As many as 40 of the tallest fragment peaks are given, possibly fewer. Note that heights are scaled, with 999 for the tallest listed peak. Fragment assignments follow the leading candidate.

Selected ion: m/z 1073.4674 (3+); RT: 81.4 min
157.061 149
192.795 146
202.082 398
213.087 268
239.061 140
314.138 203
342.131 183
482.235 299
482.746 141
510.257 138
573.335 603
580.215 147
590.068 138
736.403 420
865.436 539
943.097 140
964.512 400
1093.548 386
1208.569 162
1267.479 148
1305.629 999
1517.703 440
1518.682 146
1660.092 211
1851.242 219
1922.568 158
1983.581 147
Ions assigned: 573.335 [y5], 736.403 [y6], 865.436 [y7], 964.512 [y8], 1093.548 [y9], 1208.569 [y10], 1305.629 [y11], 1517.703 [y13], 202.082 [b2], 213.087 [PD internal], 342.131 [PDE internal]
Peptide: SNEPTDTEPTHDEFTPDPDEVEYPSTLR
Estimated probability: 0.90
Elemental formula: C137H200N34O56
Calculated mass: 3217.3847 Da
Precursor mass error: -1.4 ppm
Share of listed intensity explained: 64%
Bonds covered: 9 of 27
Measured neutral mass: 3217.380 Da
Order taken from the database: S1-N2, E3-T15, P16-D17, P24-R28

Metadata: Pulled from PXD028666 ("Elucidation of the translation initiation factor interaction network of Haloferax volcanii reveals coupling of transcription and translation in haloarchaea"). Sample from Haloferax volcanii. The protein sample was treated with trypsin for digestion. Peptides were fragmented with HCD and the spectra were recorded on LTQ Orbitrap Velos.